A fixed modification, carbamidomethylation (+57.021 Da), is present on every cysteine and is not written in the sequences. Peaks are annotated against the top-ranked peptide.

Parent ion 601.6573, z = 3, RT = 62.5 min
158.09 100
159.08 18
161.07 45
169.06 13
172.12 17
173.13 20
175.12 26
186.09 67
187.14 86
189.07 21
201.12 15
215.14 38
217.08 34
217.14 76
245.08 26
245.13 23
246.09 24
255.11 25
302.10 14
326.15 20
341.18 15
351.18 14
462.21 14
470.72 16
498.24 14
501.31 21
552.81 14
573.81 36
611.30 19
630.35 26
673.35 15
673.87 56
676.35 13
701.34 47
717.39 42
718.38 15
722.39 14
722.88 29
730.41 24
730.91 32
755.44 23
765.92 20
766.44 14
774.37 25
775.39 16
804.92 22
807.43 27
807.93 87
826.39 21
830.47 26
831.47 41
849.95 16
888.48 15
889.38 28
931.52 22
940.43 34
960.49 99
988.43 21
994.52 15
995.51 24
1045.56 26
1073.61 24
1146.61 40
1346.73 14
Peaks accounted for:
- y1 +R, 175.12
- y4 +PTK, 501.31
- y6 +DT, 717.39
- y7 +L, 830.47
- y8 +T, 931.52
- y9 +N, 1045.56
- y10 +T, 1146.61
- y10++, 573.81
- y11++ +L, 630.35
- y12 +S, 1346.73
- y12++, 673.87
- y13++ +I, 730.41
- y14++ +A, 765.92
- b2 +NA, 186.09
- b2-NH3, 169.06
- b3-H2O, 255.11
- b4-H2O, 326.15
- a2, 158.09
- y13++ M+1, 730.91
Peptide: NASAISLTNTLDTPTKR
Assignment confidence: secure, 99%
Modifications: none
Calculated monoisotopic mass: 1801.9534 Da
Mass error: -1.8 ppm
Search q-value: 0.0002
Order taken from the database: N1-A2, D12-T13, P14-K16

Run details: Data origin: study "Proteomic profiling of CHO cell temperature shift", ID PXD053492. The specimen is from Cricetulus griseus. Experimental condition: strain: CHO-K1 (monoclonal antibody producing); material: cells; medium: SFM-II; treatment: temperature shift to 31 °C. Protein digestion was performed with trypsin. Acquisition details: instrument Orbitrap Eclipse, fragmentation HCD.